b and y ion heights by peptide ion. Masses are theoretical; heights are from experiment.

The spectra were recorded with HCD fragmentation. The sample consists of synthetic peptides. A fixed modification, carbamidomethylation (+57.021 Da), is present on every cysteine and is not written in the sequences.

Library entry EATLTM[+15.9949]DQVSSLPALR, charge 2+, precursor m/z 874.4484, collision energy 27
175.119	100	y1
201.087	30	b2
288.203	40	y2
302.135	160	b3
359.240	40	y3
415.219	40	b4
456.293	999	y4
516.266	40	b5
569.377	130	y5
616.819	20	y11^2
656.409	170	y6
663.302	20	b6
667.343	100	y12^2
723.885	50	y13^2
743.441	559	y7
774.409	60	y14^2
778.329	30	b7
842.509	200	y8
906.387	30	b8
970.568	110	y9
1005.456	60	b9
1085.595	200	y10
1092.488	20	b10
1232.630	170	y11
1292.604	20	b12
1333.678	230	y12
1446.762	30	y13

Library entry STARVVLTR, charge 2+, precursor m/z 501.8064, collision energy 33
175.119	999	y1
189.087	226	b2
276.167	80	y2
389.251	160	y3
407.767	107	y7^2
416.225	200	b4
488.319	413	y4
515.294	93	b5
587.388	546	y5
614.362	293	b6
727.446	546	b7
828.494	386	b8

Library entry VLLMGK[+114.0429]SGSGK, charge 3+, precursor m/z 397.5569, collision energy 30
147.113	80	y1
204.134	90	y2
213.160	450	b2
291.166	80	y3
326.244	70	b3
339.182	130	y6^2
348.188	160	y4
367.693	70	y7^2
433.213	210	y8^2
435.220	559	y5
489.755	100	y9^2
677.358	320	y6
734.379	999	y7
865.420	539	y8
978.504	30	y9

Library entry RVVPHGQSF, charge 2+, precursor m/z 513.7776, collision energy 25
166.086	30	y1
253.118	150	y2
256.177	30	b2
295.182	60	b5^2
323.693	70	b6^2
355.245	769	b3
381.177	40	y3
387.722	999	b7^2
431.238	709	b8^2
438.198	80	y4
452.298	50	b4
575.257	70	y5
589.357	549	b5
646.378	160	b6
672.310	609	y6
771.378	20	y7
774.437	70	b7

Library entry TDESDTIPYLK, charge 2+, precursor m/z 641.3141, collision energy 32
147.113	60	y1
217.082	470	b2
260.197	150	y2
346.124	80	b3
423.260	60	y3
433.157	40	b4
520.313	999	y4
548.183	20	b5
633.397	80	y5
649.231	20	b6
734.445	90	y6
849.472	110	y7
936.504	200	y8
1065.546	130	y9
1180.573	30	y10

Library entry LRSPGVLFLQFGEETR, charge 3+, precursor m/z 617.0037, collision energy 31
175.119	60	y1
276.167	150	y2
305.687	30	b6^2
357.224	20	b3
362.229	140	b7^2
369.674	50	y6^2
405.209	90	y3
433.704	20	y7^2
435.763	270	b8^2
490.246	20	y8^2
492.305	100	b9^2
511.299	50	b5
534.252	100	y4
556.335	50	b10^2
591.273	789	y5
610.367	390	b6
629.869	40	b11^2
723.451	729	b7
738.342	999	y6
866.400	669	y7
870.520	749	b8
979.484	250	y8
983.604	190	b9
1111.662	130	b10
1126.553	90	y9

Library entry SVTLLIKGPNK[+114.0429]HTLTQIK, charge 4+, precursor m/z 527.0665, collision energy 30
147.113	110	y1
187.108	350	b2
260.197	50	y2
288.155	90	b3
388.255	20	y3
420.751	40	y7^2
489.303	40	y4
493.619	60	y12^3
531.314	170	y13^3
541.819	20	y8^2
569.009	420	y14^3
602.387	60	y5
606.703	310	y15^3
640.386	999	y16^3
647.367	120	y10^2
673.409	40	y17^3
675.878	490	y11^2
703.435	70	y6
739.926	539	y12^2
796.468	400	y13^2
840.494	80	y7
853.010	529	y14^2
909.552	30	y15^2
1350.749	20	y11

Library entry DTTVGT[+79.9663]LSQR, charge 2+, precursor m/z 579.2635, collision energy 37
175.119	719	y1
217.082	370	b2
303.178	240	y2
318.130	200	b3
390.210	999	y3
503.294	879	y4
741.329	360	y6
840.398	160	y7
941.445	150	y8

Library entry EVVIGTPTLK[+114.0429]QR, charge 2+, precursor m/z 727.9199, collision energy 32
175.119	180	y1
229.118	460	b2
328.187	290	b3
428.754	120	y6^2
545.315	50	y3
759.447	60	y5
856.500	899	y6
957.548	170	y7
1014.569	999	y8
1127.653	300	y9
1226.722	100	y10

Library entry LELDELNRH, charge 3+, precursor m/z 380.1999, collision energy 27
156.077	639	y1
243.134	370	b2
270.156	90	y4^2
312.178	90	y2
334.677	240	y5^2
356.218	20	b3
392.191	490	y6^2
426.221	559	y3
448.733	769	y7^2
513.254	390	y8^2
539.305	480	y4
600.288	20	b5
668.347	529	y5
783.374	999	y6
896.458	30	y7

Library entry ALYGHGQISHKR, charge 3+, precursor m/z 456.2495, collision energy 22
175.119	20	y1
185.128	130	b2
348.192	20	b3
413.238	40	y7^2
440.273	20	y3
481.768	100	y8^2
510.278	250	y9^2
527.305	30	y4
591.810	999	y10^2
596.815	20	b11^2
648.352	50	y11^2
825.469	10	y7

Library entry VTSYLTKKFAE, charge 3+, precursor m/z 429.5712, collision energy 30
148.060	190	y1
201.123	180	b2
219.098	170	y2
362.205	40	y6^2
366.166	40	y3
418.747	230	y7^2
494.261	240	y4
500.279	480	y8^2
543.795	689	y9^2
594.319	999	y10^2
622.356	230	y5
723.404	559	y6
836.488	360	y7
999.551	130	y8
1086.583	20	y9